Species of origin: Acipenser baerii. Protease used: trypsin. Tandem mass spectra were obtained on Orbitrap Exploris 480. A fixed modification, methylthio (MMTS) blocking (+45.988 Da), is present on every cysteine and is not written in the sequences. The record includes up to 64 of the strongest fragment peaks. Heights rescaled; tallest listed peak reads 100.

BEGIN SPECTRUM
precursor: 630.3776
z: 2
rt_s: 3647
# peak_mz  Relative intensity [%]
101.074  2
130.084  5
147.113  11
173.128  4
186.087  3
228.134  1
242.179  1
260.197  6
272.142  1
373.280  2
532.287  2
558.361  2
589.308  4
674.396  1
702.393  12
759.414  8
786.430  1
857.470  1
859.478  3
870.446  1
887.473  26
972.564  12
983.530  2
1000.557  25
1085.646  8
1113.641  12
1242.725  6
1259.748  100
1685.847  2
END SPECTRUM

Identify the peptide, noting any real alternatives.
#1 RDLFGIGQLIK [0.99]

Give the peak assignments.
1259.748 [precursor] | 887.473 [b8] | 1000.557 [b9] | 972.564 [a9] | 702.393 [b6] | 1113.641 [b10] | 147.113 [y1] | 759.414 [b7] | 1085.646 [a10] | 260.197 [y2] | 589.308 [b5] | 186.087 [GQ internal] | 859.478 [a8] | 373.280 [y3] | 983.530 [b9-NH3] | 532.287 [b4] | 558.361 [y5] | 674.396 [a6] | 228.134 [GIG internal] | 870.446 [b8-NH3]